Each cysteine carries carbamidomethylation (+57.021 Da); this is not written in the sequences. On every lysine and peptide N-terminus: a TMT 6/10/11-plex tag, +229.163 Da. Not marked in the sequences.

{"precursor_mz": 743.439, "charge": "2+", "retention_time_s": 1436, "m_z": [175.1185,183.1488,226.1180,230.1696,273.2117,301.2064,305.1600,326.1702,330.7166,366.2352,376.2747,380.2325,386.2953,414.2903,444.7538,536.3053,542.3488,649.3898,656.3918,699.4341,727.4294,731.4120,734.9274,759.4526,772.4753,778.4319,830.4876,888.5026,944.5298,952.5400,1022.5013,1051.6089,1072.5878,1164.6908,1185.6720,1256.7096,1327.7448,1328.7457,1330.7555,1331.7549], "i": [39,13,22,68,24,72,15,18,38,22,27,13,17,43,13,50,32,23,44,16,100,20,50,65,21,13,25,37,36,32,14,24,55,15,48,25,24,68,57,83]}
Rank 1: AIQNAPQVLFR (99%)
Calculated monoisotopic mass: 1484.8666 Da; Intensity explained: 60%; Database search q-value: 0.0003; Protein: Arp2/3 complex 34 kDa subunit (CTHT_0003440, G0RZM0); Position in protein: 207-217; Measured neutral mass: 1484.863 Da; Residues the ladder does not order: P6-Q7
Peak labels: b5 (727.4294), b1 (301.2064), cleaved tag (230.1696), y6 (759.4526), y9 (1072.5878), precursor-NH3++ (734.9274), y10 (1185.6720), b4 (656.3918), b2 (414.2903), y1 (175.1185), y8 (944.5298), b3 (542.3488), b7 (952.5400), y7 (830.4876), b8 (1051.6089), a1 (273.2117), int(PQ) (226.1180), a2 (386.2953), a5 (699.4341), b9 (1164.6908), y2-NH3 (305.1600), y6++ (380.2325)

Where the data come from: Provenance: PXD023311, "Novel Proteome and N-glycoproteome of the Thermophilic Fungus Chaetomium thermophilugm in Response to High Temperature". Derived from Thermochaetoides thermophila. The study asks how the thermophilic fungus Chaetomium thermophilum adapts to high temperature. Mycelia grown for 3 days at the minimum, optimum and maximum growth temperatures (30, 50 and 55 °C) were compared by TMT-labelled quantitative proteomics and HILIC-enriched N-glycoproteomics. Conditions of this sample: strain: CGMCC 3.17990; material: mycelium; medium: CCM medium; time: 3 days growth; temperature: 30, 50 and 55 °C mixed in one TMT set; fraction: 12. Protease used: trypsin. Run on Q Exactive Plus, fragmented with HCD.